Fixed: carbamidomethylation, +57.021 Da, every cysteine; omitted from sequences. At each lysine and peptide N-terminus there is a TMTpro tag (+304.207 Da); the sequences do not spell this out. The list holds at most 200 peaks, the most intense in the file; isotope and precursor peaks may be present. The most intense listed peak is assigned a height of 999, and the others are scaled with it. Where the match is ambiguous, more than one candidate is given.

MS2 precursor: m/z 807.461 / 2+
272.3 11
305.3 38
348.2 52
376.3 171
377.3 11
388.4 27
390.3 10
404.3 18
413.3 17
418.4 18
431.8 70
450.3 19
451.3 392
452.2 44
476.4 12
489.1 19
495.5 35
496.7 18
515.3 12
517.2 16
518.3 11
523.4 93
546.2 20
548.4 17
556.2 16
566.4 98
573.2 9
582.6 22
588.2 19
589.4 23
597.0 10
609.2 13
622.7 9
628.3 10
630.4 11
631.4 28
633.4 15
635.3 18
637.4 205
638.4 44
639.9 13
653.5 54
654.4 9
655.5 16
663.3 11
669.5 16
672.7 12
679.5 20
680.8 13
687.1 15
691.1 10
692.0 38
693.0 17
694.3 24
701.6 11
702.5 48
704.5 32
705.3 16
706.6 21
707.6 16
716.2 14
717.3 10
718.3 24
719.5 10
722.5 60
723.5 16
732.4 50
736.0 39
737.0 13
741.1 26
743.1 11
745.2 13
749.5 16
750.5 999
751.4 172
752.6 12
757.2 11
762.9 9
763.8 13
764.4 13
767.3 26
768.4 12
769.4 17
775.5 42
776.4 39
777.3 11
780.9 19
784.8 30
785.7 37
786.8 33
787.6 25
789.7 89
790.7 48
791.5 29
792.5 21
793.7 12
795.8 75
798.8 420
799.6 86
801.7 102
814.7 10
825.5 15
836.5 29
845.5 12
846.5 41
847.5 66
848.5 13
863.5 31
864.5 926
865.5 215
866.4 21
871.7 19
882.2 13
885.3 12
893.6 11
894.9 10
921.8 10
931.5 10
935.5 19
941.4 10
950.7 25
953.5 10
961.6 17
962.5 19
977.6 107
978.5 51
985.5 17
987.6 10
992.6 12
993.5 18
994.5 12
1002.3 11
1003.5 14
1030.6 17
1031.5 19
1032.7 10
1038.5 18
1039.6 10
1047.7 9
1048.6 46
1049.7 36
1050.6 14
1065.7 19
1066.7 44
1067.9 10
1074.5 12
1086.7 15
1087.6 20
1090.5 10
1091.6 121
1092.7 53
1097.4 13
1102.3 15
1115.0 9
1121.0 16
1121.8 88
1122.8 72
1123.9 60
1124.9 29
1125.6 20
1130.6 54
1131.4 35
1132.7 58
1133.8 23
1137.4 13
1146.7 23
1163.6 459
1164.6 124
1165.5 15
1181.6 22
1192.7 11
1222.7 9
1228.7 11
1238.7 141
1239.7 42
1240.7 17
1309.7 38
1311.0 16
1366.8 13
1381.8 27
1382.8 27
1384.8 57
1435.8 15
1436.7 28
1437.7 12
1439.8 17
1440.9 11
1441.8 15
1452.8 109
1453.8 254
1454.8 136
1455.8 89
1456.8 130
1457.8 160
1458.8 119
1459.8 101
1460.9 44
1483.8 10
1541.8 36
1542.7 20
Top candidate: AFNINPSDK
ID confidence: 0.99
PTMs: only the fixed ones
Molecular formula: C60[13C]14H118N14[15N]4O21
Calculated monoisotopic mass: 1612.9070 Da
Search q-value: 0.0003
Protein: Lysosome-associated membrane glycoprotein 1 (Lamp1, P14562)
Residues: 247-255
Residues the ladder does not order: none
Matched peaks:
a1: 348.2
b1: 376.3
b1+i: 377.3
y1: 451.3
y1+i: 452.2
b2: 523.4
y2: 566.4
b3: 637.4
b3+i: 638.4
y3: 653.5
y3+i: 654.4
a4: 722.5
y4: 750.5
y4+i: 751.4
precursor-H2O^2: 798.8
a5: 836.5
y5: 864.5
y5+i: 865.5
y6: 977.6
y6+i: 978.5
b7: 1048.6
b7+i: 1049.7
y7: 1091.6
y7+i: 1092.7
b8-NH3: 1146.7
b8: 1163.6
b8+i: 1164.6
y8: 1238.7
y8+i: 1239.7

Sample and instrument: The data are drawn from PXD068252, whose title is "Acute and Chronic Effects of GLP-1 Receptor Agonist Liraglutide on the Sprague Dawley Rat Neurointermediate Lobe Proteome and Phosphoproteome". Species: Rattus norvegicus. The sample: material: neurointermediate lobe of pituitary; strain: Sprague Dawley; fraction: 12. The peptides result from digestion with trypsin. Note that the data were acquired on Orbitrap Fusion Lumos with CID fragmentation. The fragment scans are low resolution (about ±0.5 m/z).